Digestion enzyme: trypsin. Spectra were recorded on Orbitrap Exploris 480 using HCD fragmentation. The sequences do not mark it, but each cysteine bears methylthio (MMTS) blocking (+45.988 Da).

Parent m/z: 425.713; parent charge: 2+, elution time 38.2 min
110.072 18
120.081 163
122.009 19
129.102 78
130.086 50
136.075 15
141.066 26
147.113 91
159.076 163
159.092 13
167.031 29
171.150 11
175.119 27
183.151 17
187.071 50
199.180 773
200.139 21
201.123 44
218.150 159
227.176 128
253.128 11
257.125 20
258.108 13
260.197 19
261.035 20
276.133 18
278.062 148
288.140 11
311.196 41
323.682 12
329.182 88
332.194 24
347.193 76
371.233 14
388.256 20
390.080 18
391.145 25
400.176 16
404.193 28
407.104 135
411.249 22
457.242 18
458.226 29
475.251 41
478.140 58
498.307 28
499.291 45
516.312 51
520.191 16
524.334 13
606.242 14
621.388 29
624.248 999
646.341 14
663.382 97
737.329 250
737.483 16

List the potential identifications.
LICQEAK - 0.99

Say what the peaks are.
129.102 [y(1)-H2O] | 130.086 [y(1)-NH3] | 147.113 [y(1)] | 199.180 [a(2)] | 200.139 [y(2)-H2O] | 201.123 [y(2)-NH3] | 218.150 [y(2)] | 227.176 [b(2)] | 258.108 [int(QE)] | 278.062 [int(CQ)] | 329.182 [y(3)-H2O] | 347.193 [y(3)] | 391.145 [int(ICQ)] | 407.104 [int(CQE)] | 457.242 [y(4)-H2O] | 458.226 [y(4)-NH3] | 475.251 [y(4)] | 478.140 [int(CQEA)] | 520.191 [int(ICQE)] | 606.242 [y(5)-H2O] | 624.248 [y(5)] | 737.329 [y(6)]

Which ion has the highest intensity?
For m/z 624.248, the assignment is y(5): the last 5 residues (CQEAK), charge 1+.

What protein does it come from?
Steroid 17-alpha-hydroxylase/17,20 lyase (Cyp17a1, P11715), residues 144 to 150.

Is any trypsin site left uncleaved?
Count: 0.

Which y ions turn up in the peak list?
y1, y2, y3, y4, y5 and y6.